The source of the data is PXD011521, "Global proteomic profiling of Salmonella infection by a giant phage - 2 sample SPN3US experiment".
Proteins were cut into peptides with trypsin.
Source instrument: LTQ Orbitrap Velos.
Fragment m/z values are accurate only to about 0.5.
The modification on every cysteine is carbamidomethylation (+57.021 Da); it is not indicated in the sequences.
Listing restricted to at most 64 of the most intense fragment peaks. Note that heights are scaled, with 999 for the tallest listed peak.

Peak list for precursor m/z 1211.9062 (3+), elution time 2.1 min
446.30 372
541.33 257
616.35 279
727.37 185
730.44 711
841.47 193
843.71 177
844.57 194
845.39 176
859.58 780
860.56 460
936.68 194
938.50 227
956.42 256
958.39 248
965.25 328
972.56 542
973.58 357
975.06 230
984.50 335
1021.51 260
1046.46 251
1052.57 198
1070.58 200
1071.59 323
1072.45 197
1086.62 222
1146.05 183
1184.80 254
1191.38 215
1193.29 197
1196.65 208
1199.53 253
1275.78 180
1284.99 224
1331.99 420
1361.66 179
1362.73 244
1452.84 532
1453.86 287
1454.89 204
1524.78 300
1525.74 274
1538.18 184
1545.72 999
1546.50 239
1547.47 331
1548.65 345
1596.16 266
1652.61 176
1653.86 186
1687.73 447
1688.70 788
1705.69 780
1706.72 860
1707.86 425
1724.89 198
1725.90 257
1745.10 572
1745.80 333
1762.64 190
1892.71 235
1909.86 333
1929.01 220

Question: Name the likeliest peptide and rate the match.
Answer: GAGELLGEEQSGSM[Oxidation]ETIGFSLYM[Oxidation]ELLENAVDALK, probability 99%

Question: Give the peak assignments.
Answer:
446.30,y4+
541.33,b6+
616.35,y6+
727.37,b8+
730.44,y7+
841.47,y8-H2O+
844.57,b17-H2O++
859.58,y8+
860.56,y8+ 13C
936.68,y16++
965.25,y17++
972.56,y9+
973.58,y9+ 13C
984.50,b10+
1021.51,y18++
1046.46,b21-H2O++
1071.59,b11+
1072.45,b11+ 13C
1196.65,y11-H2O+
1331.99,b25++
1361.66,y12+
1362.73,b14+
1452.84,b27++
1524.78,y13+
1525.74,y13+ 13C
1547.47,y28++
1652.61,b31++
1687.73,b32++
1705.69,b17+
1706.72,b17+ 13C
1724.89,y15+
1725.90,y15+ 13C
1909.86,b19+
1929.01,y17+

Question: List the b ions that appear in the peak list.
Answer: b6, b8, b10, b11, b14, b17, b19, b25, b27, b31 and b32.

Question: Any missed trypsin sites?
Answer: None present.